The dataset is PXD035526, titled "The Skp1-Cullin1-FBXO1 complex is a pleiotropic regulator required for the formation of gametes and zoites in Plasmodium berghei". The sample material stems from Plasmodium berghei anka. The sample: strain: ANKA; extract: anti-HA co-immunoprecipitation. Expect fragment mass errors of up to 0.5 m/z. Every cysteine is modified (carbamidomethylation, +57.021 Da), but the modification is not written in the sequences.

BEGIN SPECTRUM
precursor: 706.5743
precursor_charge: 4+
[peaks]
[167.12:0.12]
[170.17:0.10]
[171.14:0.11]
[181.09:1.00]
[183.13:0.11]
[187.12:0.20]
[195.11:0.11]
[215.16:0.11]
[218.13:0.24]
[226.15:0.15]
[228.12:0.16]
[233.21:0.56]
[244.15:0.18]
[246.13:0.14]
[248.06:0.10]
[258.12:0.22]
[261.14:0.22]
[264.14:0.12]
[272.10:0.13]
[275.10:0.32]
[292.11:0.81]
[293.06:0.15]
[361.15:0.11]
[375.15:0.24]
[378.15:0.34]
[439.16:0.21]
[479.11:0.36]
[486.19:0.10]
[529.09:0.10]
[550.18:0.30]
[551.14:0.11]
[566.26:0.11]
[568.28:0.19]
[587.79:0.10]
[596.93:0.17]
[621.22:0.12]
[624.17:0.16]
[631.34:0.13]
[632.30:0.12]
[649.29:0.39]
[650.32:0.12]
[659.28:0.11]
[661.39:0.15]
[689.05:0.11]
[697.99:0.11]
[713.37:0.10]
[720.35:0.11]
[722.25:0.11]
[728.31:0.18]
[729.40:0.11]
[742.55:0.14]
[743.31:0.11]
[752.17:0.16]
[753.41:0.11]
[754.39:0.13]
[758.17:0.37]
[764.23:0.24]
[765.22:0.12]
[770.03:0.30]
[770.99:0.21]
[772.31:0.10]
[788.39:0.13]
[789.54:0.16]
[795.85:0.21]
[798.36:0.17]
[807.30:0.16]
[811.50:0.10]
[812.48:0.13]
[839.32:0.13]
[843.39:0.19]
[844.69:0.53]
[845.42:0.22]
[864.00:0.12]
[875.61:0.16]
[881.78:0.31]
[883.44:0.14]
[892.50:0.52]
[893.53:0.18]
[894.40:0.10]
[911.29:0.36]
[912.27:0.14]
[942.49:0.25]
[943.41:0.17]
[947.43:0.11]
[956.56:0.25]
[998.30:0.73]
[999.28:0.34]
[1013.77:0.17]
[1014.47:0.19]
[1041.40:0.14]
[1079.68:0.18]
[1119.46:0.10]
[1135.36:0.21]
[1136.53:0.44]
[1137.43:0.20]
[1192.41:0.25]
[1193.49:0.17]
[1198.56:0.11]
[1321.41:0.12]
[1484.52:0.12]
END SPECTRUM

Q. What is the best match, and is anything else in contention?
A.
  YQFINMDKGLEYEGHSFDVATCAK (confidence 0.99)

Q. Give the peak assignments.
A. y2 218.13, a2 264.14, b2 292.11, y3 378.15, b3 439.16, y4 479.11, y5 550.18, y5 iso1 551.14, y10 2+ 568.28, y6 649.29, y6 iso1 650.32, y12 2+ 661.39, y20 3+ 758.17, y7 764.23, y7 iso1 765.22, y14 2+ or b13-H2O 2+ 807.30, b14 2+ or y22 3+ 844.69, y15 2+ 864.00, y16 2+ 892.50, y8 911.29, y17 2+ 956.56, y9 998.30, y9 iso1 999.28, y19 2+ 1079.68, y10 1135.36, y20 2+ 1136.53, y11 1192.41, y12 1321.41, y13 1484.52

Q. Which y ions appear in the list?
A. y2, y3, y4, y5, y6, y7, y8, y9, y10, y11, y12, y13, y15, y16, y17, y19 and y20.

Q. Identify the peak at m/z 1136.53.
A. What appears at m/z 1136.53 is y20 2+, namely the last 20 residues (NMDKGLEYEGHSFDVATCAK), charge 2+.

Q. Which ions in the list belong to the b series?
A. b2 and b3.